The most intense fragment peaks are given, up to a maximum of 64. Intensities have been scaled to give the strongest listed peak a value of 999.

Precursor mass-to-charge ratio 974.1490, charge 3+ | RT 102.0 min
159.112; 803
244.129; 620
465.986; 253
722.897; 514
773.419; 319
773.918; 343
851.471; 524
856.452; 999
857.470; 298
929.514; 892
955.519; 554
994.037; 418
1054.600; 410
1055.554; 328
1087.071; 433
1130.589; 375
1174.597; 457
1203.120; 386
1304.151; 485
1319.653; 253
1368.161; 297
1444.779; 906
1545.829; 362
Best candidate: SVGASDGSSWEGVGVTPH[Carbamidomethyl]VVVPAEEALAR
Match probability: 40%
Ion assignments: 159.112 a2 | 244.129 b3 | 722.897 y13++ | 773.419 y14++ | 773.918 y14++ iso1 | 851.471 y16++ | 856.452 y8 | 929.514 y18++ | 955.519 y9 | 994.037 y19++ | 1054.600 y10 | 1087.071 y20++ | 1130.589 y21++ | 1444.779 y13 | 1545.829 y14

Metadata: The biological source of the sample is Homo sapiens. Recorded for this sample: material: retinal pigment epithelium, organelle-enriched fraction; clinical group: early AMD (Minnesota Grading System stage 2). The peptides result from digestion with trypsin. Acquired on Orbitrap Fusion Lumos.